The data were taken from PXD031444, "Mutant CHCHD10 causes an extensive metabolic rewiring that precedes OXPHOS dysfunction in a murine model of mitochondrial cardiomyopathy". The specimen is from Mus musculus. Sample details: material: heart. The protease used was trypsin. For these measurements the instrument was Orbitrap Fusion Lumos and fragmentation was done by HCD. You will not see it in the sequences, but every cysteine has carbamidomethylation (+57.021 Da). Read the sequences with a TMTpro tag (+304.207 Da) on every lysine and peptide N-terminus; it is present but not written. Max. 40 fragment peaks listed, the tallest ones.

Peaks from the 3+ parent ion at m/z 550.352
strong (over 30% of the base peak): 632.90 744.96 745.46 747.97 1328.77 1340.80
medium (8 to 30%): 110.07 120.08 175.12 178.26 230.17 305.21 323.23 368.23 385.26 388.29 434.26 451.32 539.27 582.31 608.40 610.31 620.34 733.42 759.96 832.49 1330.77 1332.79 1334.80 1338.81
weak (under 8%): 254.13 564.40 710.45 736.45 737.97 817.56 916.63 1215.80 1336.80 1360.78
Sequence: EWLVKPIR
Certainty: 99%
Mods: only the fixed ones
Calculated mass: 1648.0321 Da
Matched intensity: 25%
Bonds covered: 6 of 7
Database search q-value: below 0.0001
Taxon: Mus musculus
Observed mass: 1648.034 Da
Matched peaks:
b5 2+	632.90
y1	175.12
intact tag	305.21
y3	385.26
b3	733.42
b1	434.26
y3-NH3	368.23
b2	620.34
y7 2+	608.40
b4	832.49
y7	1215.80
b7 2+	737.97
y4	817.56
y5	916.63